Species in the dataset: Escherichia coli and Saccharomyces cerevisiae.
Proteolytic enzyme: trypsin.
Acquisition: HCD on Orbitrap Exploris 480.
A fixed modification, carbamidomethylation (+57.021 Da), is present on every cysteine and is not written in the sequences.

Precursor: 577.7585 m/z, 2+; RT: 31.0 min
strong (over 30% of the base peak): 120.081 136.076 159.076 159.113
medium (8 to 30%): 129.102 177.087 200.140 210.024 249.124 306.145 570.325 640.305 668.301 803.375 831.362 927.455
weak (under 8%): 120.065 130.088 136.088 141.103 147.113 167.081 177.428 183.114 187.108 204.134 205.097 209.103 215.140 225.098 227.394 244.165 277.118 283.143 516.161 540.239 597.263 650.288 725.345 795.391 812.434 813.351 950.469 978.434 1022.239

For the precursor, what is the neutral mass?
Applying (m/z − 1.00728) × 2 yields 1153.502 Da.

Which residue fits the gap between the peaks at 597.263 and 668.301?
The gap is 71.038, which matches alanine (A), residue mass 71.037.

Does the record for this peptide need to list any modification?
Negative.

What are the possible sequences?
HSSIDGAYFGT
Confidence in the match: 99%

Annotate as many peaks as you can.
120.065 → y1
120.081 → imm. F
136.076 → imm. Y
159.076 → y2-H2O
177.087 → y2
205.097 → FG internal
225.098 → b2
306.145 → y3-H2O
540.239 → b5
597.263 → b6
640.305 → a7
650.288 → b7-H2O
668.301 → b7
813.351 → b8-H2O
831.362 → b8
978.434 → b9